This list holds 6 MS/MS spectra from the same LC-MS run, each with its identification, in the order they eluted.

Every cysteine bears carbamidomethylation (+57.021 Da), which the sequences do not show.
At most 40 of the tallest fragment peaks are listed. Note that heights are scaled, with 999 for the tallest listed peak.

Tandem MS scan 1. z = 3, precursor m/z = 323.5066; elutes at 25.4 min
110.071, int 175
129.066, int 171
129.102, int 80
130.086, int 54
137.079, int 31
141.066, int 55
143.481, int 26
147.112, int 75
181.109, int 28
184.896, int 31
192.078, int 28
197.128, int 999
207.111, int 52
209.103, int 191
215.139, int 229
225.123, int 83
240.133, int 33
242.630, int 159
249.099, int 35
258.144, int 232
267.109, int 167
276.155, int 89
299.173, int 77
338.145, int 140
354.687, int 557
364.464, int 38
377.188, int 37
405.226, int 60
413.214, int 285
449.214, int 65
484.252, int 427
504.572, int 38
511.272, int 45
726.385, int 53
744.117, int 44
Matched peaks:
mz,ion
147.112,y1
276.155,y2
413.214,y3
207.111,y3++
484.252,y4
242.630,y4++
299.173,y5++
726.385,y6
129.102,y1-H2O
130.086,y1-NH3
258.144,y2-H2O
354.687,y6-H2O++
225.123,b2-H2O
215.139,a2
181.109,internal AH-CO
209.103,internal AH
249.099,internal HE-H2O
267.109,internal HE
338.145,internal AHE
110.071,imm(H)
ID: Q(+0.98)LEIAHEK
Assignment confidence: 0.99
Modifications: deamidation on Q1
Theoretical neutral mass: 967.4975 Da
Precursor mass error: +0.5 ppm
Cleavages seen: 6 of 7
Organism: Homo sapiens

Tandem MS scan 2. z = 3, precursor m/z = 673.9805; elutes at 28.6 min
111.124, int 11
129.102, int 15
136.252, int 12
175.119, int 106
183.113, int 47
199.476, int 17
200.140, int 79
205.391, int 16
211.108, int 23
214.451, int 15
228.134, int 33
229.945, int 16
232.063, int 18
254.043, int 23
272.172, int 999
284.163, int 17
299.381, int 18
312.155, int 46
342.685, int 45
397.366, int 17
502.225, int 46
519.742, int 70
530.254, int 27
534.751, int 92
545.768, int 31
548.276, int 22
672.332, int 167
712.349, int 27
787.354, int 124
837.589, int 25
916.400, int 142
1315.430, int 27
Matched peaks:
mz,ion
175.119,y1
272.172,y2
502.225,y4
672.332,y6
787.354,y7
916.400,y8
228.134,b2
530.254,b5
211.108,b2-NH3
312.155,b3-NH3
200.140,a2
ID: QVTSNSLSGTQEDGLDDPR via the M+1 peak
Assignment confidence: 0.90
Modifications: none
Theoretical neutral mass: 2017.9189 Da
Cleavages seen: 8 of 18
Organism: Homo sapiens

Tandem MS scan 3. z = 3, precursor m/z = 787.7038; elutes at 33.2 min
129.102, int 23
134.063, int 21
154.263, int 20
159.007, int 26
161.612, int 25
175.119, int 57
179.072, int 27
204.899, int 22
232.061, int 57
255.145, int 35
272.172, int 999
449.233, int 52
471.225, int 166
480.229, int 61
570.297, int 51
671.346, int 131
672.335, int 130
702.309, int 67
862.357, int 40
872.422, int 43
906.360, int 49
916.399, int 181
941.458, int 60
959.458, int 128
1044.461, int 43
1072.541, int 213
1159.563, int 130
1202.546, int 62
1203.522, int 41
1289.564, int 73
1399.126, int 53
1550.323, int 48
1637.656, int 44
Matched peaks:
mz,ion
175.119,y1
272.172,y2
672.335,y6
916.399,y8
1044.461,y9
1202.546,y11
1289.564,y12
471.225,b4
570.297,b5
671.346,b6
872.422,b8
959.458,b9
480.229,b9++
1072.541,b10
1159.563,b11
255.145,y2-NH3
941.458,b9-H2O
ID: DARQVTSNSLSGTQEDGLDDPR
Assignment confidence: 0.99
Modifications: none
Theoretical neutral mass: 2360.0840 Da
Precursor mass error: +2.3 ppm
Cleavages seen: 12 of 21
Organism: Homo sapiens

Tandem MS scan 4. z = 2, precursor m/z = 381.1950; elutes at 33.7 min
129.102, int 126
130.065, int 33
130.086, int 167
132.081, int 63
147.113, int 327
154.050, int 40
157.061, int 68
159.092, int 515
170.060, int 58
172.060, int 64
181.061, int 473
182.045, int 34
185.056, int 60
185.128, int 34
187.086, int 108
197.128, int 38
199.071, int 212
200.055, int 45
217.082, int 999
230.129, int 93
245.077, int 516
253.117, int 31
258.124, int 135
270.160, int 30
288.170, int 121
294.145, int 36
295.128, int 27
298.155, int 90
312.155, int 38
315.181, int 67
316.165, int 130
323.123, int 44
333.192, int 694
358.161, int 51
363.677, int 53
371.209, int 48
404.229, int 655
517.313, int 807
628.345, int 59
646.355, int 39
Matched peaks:
mz,ion
147.113,y1
333.192,y2
404.229,y3
517.313,y4
646.355,y5
245.077,b2
358.161,b3
129.102,y1-H2O
130.086,y1-NH3
315.181,y2-H2O
316.165,y2-NH3
628.345,y5-H2O
217.082,a2
185.128,internal LA
230.129,internal AW-CO
258.124,internal AW
371.209,internal LAW
159.092,imm(W)
ID: DELAWK
Assignment confidence: 0.99
Modifications: none
Theoretical neutral mass: 760.3756 Da
Precursor mass error: -0.1 ppm
Cleavages seen: 5 of 5
Organism: Homo sapiens

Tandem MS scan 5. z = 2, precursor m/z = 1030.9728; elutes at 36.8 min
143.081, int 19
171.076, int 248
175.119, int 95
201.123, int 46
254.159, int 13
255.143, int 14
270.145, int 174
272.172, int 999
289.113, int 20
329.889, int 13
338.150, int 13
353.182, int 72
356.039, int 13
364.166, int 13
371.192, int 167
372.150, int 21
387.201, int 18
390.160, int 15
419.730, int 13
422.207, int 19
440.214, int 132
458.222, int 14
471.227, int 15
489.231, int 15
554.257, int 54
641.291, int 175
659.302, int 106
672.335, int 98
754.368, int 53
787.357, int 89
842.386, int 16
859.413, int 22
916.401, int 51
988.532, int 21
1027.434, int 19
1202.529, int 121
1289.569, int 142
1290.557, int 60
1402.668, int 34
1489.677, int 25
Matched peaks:
mz,ion
175.119,y1
272.172,y2
387.201,y3
672.335,y6
787.357,y7
916.401,y8
1202.529,y11
1289.569,y12
1489.677,y14
171.076,b1
270.145,b2
371.192,b3
458.222,b4
659.302,b6
859.413,b8
255.143,y2-NH3
1027.434,y9-NH3
353.182,b3-H2O
440.214,b4-H2O
554.257,b5-H2O
641.291,b6-H2O
754.368,b7-H2O
842.386,b8-NH3
143.081,a1
201.123,internal VT
289.113,internal SNS
390.160,internal TSNS
ID: (+42.01)-QVTSNSLSGTQEDGLDDPR
Assignment confidence: 0.99
Modifications: acetylation on the N-terminus
Theoretical neutral mass: 2059.9294 Da
Precursor mass error: +0.8 ppm
Cleavages seen: 14 of 18
Organism: Homo sapiens

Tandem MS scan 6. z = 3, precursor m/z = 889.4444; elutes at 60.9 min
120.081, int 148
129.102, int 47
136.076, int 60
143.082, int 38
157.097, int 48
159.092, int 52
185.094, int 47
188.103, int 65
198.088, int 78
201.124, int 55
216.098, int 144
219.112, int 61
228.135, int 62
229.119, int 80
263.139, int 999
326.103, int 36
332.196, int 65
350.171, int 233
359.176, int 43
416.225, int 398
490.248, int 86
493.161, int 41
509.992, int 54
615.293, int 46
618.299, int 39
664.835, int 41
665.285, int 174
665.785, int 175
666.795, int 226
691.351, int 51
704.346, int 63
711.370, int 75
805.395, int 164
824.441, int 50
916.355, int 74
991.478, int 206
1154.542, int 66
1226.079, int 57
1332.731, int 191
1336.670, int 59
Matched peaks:
mz,ion
490.248,y4
704.346,y6
805.395,y7
991.478,y8
1154.542,y9
216.098,b2
129.102,y1-H2O
198.088,b2-H2O
691.351,b13-NH3++
188.103,a2
120.081,imm(F)
136.076,imm(Y)
159.092,imm(W)
ID: NTIALDFHLSQSALYWTDVVEDK via the M+1 peak
Assignment confidence: 0.90
Modifications: none
Theoretical neutral mass: 2664.3071 Da
Cleavages seen: 6 of 22
Organism: Homo sapiens

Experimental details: The biological material was derived from Homo sapiens. The digestion used trypsin. Fragmentation | HCD.